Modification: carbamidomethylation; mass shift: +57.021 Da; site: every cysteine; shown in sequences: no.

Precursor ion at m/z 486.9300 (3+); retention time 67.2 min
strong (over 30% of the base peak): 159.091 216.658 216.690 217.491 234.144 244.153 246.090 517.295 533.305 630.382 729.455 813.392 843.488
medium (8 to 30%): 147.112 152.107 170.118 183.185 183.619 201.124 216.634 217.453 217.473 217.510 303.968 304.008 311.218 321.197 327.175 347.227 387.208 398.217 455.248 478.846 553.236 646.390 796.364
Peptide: FLHAQTDIWLSK, probability 99%
Modified residues: none | Formula: C69H103N17O18 | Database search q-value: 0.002 | From protein: Electrogenic aspartate/glutamate antiporter SLC25A13, mitochondrial isoform X1 (slc25a13, A0AC58I1A9) | Location: 42-53 | Taxon: Danio rerio | Measured neutral mass: 1457.768 Da
Matched peaks:
| m/z | ion |
|---|---|
| 147.112 | y1 |
| 234.144 | y2 |
| 347.227 | y3 |
| 533.305 | y4 |
| 646.390 | y5 |
| 398.217 | b3 |
| 813.392 | b7 |
| 796.364 | b7-NH3 |
| 159.091 | immonium W |

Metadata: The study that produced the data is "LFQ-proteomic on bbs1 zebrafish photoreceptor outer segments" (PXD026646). Organism: Danio rerio. Experimental condition: material: photoreceptor outer segments (retina); genotype: wild type sibling; time: adult, 5 months; extract: sucrose gradient enriched outer segments. Digestion: trypsin. The spectra come from Q Exactive HF, and fragmentation was by HCD.